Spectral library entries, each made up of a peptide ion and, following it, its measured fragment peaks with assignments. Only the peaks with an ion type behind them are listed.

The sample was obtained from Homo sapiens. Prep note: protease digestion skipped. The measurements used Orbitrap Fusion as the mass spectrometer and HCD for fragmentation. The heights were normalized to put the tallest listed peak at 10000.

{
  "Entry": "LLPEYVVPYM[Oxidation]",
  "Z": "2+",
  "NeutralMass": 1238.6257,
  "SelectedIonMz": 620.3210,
  "mz": [86.096, 102.055, 136.076, 166.053, 169.134, 197.129, 199.108, 199.181, 227.103, 227.176, 233.129, 235.144, 261.124, 263.139, 265.119, 293.114, 329.117, 340.187, 360.192, 362.171, 372.156, 390.167, 392.183, 408.160, 426.170, 453.272, 461.240, 489.235, 503.251, 525.239, 560.309, 588.304, 616.334, 624.307, 685.357, 687.409, 697.396, 715.403, 786.477, 787.369, 814.471, 911.517, 1013.464, 1074.587],
  "rel": [1552, 151, 1174, 3428, 307, 341, 1025, 1211, 3467, 602, 2009, 275, 1357, 297, 724, 218, 2335, 169, 167, 944, 107, 4038, 103, 181, 9561, 121, 1583, 3074, 267, 10000, 714, 2472, 551, 136, 230, 703, 100, 7817, 407, 118, 3149, 118, 804, 374],
  "label": ["Imm-L/I", "Imm-E", "Imm-Y", "y1", "internal VP-CO", "internal VP", "internal PE-CO", "a2", "internal PE", "b2", "internal PY-CO", "internal YV-CO", "internal PY", "internal YV", "y2-CH4SO", "internal EY", "y2", "internal LPE", "internal VPY", "y3-CH4SO", "internal PEY-H2O", "internal PEY", "internal EYV", "y3-H2O", "y3", "b4", "y4-CH4SO", "internal PEYV", "internal LPEY", "y4", "y5-CH4SO", "internal PEYVV", "b5", "y5", "internal PEYVVP", "a6", "b6-H2O", "b6", "a7", "y6", "b7", "b8", "y8", "b9"]
}
Assignment confidence: confident, 99%

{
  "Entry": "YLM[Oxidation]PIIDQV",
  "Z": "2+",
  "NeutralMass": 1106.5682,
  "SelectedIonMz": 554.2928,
  "mz": [84.044, 86.096, 88.039, 101.071, 118.086, 136.076, 183.149, 211.144, 228.135, 229.119, 244.093, 246.145, 249.160, 261.127, 277.155, 324.229, 343.162, 344.146, 357.177, 358.180, 360.192, 361.172, 424.191, 439.256, 457.231, 471.264, 474.257, 521.244, 545.287, 567.314, 570.329, 606.333, 634.328, 667.369, 683.413, 684.395, 719.416, 747.412, 862.440, 990.496],
  "rel": [2465, 9272, 971, 1566, 2627, 2974, 2217, 1703, 1647, 3044, 3923, 1136, 2125, 467, 1890, 623, 324, 2690, 650, 1512, 787, 4272, 4475, 1445, 488, 542, 760, 486, 527, 539, 508, 861, 5073, 343, 1202, 1378, 546, 10000, 1986, 2839],
  "label": ["Imm-Q-NH3", "Imm-L/I", "Imm-D", "Imm-Q", "y1", "Imm-Y", "internal PI-CO", "internal PI", "y2-H2O", "y2-NH3", "internal DQ", "y2", "a2", "internal LM[Oxidation]", "b2", "internal PII", "y3-H2O", "y3-NH3", "internal IDQ", "internal LM[Oxidation]P", "b3-CH4SO", "y3", "b3", "internal PIID", "y4-NH3", "internal LM[Oxidation]PI", "y4", "b4", "precursor-H2O++", "internal PIIDQ", "b5-CH4SO", "a5", "b5", "y6-NH3", "b6-CH4SO", "y6", "a6", "b6", "b7", "b8"]
}
Assignment confidence: confident, 99%